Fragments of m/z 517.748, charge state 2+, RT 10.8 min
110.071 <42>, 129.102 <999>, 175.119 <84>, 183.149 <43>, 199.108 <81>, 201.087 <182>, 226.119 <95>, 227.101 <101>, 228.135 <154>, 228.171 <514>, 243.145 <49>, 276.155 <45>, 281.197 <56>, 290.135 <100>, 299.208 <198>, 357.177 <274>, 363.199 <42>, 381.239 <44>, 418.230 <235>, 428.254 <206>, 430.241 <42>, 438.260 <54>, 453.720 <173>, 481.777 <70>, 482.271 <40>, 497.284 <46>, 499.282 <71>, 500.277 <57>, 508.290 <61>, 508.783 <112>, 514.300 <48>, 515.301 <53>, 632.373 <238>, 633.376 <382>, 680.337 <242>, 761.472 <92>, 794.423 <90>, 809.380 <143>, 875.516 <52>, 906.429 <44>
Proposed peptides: {"GAPEYSGTPR": "90%"}
PTMs: none | Chemical formula: C44H67N13O16 | Intensity explained: 15% | Cleavages seen: 5 of 9 | Source protein: RNA helicase (Amuc_0452, B2UNH8) | Protein positions: 543-552 | Protein's organism: Akkermansia muciniphila | Order taken from the database: G1-A2, Y5-S6, G7-P9
Assignments: y1 (175.12); b3 (226.12); y4 (430.24); y8(2+) (453.72); y6 (680.34); y7 (809.38); y8 (906.43)

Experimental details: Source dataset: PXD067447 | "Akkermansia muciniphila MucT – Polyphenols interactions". Species: Akkermansia muciniphila ATCC BAA-835. Experimental condition: strain: MucT (ATCC BAA-835); material: cells; medium: basal medium; treatment: vehicle control; time: 12 h. Peptides were generated by digestion with trypsin. MS instrument: Orbitrap Exploris 480 | fragmentation: HCD.